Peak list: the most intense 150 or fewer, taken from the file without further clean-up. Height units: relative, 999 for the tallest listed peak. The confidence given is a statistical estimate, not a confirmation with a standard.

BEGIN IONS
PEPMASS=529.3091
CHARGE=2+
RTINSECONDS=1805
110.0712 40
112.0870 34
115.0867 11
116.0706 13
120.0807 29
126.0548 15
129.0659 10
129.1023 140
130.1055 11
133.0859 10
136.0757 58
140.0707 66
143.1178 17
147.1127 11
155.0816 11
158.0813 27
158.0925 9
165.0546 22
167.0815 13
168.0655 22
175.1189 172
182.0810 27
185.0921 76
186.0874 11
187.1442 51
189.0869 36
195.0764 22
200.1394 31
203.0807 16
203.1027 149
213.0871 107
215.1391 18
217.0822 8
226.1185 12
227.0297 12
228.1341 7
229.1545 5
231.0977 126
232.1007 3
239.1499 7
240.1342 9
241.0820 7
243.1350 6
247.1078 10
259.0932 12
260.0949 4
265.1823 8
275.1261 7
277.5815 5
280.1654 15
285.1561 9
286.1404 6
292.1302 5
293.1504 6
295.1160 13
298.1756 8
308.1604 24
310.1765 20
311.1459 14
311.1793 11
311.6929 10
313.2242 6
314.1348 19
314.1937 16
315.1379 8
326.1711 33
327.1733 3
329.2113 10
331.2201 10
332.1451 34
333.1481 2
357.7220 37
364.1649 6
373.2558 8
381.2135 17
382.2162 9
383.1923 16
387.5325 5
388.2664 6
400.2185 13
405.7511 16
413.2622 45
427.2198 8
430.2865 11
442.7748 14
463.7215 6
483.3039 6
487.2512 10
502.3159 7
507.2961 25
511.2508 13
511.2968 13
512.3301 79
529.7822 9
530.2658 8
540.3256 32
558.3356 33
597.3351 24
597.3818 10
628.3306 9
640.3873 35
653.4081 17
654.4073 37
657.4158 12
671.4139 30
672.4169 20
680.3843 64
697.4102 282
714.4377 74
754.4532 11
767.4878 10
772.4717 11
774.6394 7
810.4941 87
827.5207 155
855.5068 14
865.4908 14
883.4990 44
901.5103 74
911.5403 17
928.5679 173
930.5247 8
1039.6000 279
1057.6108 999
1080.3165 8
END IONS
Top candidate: ETLGQVVRR (prob. 0.99)
PTMs: none
Monoisotopic mass: 1056.6040 Da
Precursor mass error: -0.3 ppm
Intensity explained: 59%
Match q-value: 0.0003
Observed mass: 1056.604 Da
Assignments: 112.09 [R-NH3 immonium] | 158.09 [y1-NH3] | 175.12 [y1] | 203.10 [a2] | 213.09 [b2-H2O] | 231.10 [b2] | 232.10 [b2 M+1] | 265.18 [y4²⁺] | 285.16 [GQV internal] | 314.19 [y2-NH3] | 326.17 [b3-H2O] | 327.17 [b3-H2O M+1] | 329.21 [y5²⁺] | 331.22 [y2] | 357.72 [y6²⁺] | 383.19 [b4-H2O] | 400.22 [TLGQ internal] | 405.75 [y7-NH3²⁺] | 413.26 [y3-NH3] | 430.29 [y3] | 483.30 [QVVR internal] | 511.25 [b5-H2O] | 512.33 [y4-NH3] | 628.33 [b6] | 640.39 [y5-NH3] | 657.42 [y5] | 697.41 [y6-NH3] | 714.44 [y6] | 810.49 [y7-NH3] | 827.52 [y7] | 855.51 [a8] | 865.49 [b8-H2O] | 883.50 [b8] | 911.54 [y8-NH3] | 928.57 [y8] | 1057.61 [parent]

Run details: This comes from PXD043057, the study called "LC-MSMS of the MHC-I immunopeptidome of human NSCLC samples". Sample from Homo sapiens. Sample details: material: lung tumor tissue; clinical group: non-small cell lung carcinoma; extract: MHC class I immunoprecipitation (W6/32), eluted peptides. The experiment did not involve protease digestion of the sample. The instrument in this experiment was orbitrap.